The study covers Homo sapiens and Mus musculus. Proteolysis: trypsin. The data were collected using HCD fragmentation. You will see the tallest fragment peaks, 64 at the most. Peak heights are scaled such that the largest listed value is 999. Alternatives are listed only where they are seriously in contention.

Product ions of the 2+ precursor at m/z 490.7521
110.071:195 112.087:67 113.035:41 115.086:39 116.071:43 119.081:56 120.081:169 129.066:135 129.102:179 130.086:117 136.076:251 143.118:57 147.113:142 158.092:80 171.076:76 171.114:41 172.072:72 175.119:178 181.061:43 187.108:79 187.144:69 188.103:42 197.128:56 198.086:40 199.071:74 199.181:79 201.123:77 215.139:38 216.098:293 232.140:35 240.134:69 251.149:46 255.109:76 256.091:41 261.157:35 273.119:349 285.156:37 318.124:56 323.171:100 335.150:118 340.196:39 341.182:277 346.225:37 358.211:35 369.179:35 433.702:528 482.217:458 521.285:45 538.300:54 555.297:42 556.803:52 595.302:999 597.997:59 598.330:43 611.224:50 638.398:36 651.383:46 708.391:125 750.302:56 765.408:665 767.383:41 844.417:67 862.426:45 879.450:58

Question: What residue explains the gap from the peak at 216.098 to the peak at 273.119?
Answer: It works out to 57.021, which fits glycine (G) (residue mass 57.021).

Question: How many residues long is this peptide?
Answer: 9 residues.

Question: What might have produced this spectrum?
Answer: TNGILFCGR
Match probability: 0.99

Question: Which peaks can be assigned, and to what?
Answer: immonium R-NH3 112.087; immonium F 120.081; int. GI-CO 143.118; y(1)-NH3 158.092; int. GI 171.114; int. NG 172.072; y(1) 175.119; a(2) 188.103; b(2)-H2O 198.086; b(2)-NH3 199.071; b(2) 216.098; y(2) 232.140; b(3)-H2O 255.109; b(3)-NH3 256.091; int. LF 261.157; b(3) 273.119; int. NGI 285.156; y(3)-NH3 318.124; y(3) 335.150; b(4)-NH3 369.179; y(4) 482.217; y(5) 595.302; y(6) 708.391; y(7) 765.408; y(8)-NH3 862.426; y(8) 879.450

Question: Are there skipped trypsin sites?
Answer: No.

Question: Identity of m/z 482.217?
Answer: m/z 482.217, ion y(4), the last 4 residues (FCGR), charge 1+.